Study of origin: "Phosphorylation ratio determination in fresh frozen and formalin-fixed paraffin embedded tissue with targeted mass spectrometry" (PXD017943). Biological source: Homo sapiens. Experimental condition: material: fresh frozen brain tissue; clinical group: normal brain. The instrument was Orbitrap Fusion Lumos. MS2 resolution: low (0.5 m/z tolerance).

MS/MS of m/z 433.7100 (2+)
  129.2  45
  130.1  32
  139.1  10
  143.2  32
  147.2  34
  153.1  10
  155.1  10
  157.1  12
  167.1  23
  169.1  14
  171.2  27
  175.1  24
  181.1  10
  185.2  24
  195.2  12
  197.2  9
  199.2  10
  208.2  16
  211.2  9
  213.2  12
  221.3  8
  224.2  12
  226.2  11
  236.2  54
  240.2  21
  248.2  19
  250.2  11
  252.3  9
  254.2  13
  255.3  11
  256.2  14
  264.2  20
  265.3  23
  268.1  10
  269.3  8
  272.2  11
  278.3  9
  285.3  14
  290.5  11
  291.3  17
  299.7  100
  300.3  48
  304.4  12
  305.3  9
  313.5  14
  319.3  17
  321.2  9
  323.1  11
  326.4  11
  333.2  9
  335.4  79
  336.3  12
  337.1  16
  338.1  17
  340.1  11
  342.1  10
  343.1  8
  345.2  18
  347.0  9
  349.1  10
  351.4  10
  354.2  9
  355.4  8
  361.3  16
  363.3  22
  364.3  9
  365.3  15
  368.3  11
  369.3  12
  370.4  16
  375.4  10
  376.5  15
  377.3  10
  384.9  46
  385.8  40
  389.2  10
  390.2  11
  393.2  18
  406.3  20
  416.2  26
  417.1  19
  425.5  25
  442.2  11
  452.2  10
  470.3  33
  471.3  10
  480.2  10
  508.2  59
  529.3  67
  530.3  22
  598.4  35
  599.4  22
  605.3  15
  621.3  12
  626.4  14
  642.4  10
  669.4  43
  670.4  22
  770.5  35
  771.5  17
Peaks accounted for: 175.1: y_1 | 345.2: y_3 | 529.3: y_5 | 171.2: b_2 | 338.1: b_3 | 598.4: y_6-H3PO4 | 299.7: y_6-H3PO4(2+) | 669.4: y_7-H3PO4 | 335.4: y_7-H3PO4(2+) | 153.1: b_2-H2O | 240.2: b_3-H3PO4 | 337.1: b_4-H3PO4 | 143.2: a_2 | 384.9: p-H3PO4(2+) | 530.3: y_5 isotope | 670.4: y_7-H3PO4 isotope
First choice: VAS[+79.9663]PSGLR 99%
Calculated monoisotopic mass: 865.4059 Da
Matched intensity: 30%
Protein's organism: Homo sapiens